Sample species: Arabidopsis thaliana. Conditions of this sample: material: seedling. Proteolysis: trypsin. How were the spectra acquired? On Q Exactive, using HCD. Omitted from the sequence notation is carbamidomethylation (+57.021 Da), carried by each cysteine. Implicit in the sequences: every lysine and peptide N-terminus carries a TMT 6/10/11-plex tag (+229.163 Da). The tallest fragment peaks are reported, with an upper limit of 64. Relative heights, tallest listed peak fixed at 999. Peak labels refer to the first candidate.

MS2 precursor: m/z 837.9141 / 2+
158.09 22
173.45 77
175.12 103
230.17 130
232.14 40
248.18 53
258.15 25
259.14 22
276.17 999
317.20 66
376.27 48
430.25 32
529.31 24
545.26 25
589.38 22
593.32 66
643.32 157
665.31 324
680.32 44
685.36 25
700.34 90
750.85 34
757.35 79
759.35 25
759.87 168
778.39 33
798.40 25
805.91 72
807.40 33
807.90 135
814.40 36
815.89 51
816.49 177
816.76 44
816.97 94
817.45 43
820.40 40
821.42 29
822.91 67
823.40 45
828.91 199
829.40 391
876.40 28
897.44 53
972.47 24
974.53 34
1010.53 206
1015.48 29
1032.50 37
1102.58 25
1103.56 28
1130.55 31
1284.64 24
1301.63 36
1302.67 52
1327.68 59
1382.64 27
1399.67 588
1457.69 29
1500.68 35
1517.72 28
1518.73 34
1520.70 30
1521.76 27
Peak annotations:
y_1-17: 158.09
y_1: 175.12
tag ion: 230.17
y_2-18: 258.15
y_2-17: 259.14
y_2: 276.17
b_1: 317.20
y_5: 545.26
b_4: 665.31
b_5: 778.39
parent-18^2: 828.91
parent-17^2: 829.40
y_9: 897.44
y_10: 1010.53
b_11: 1284.64
b_12-17: 1382.64
b_12: 1399.67
Sequences that fit: {"SPNDLPSPAPGDTR, carrying a sodium ion in place of a proton (+21.982 Da) at an undetermined site": "fairly high, 90%"}
Neutral mass: 1673.814 Da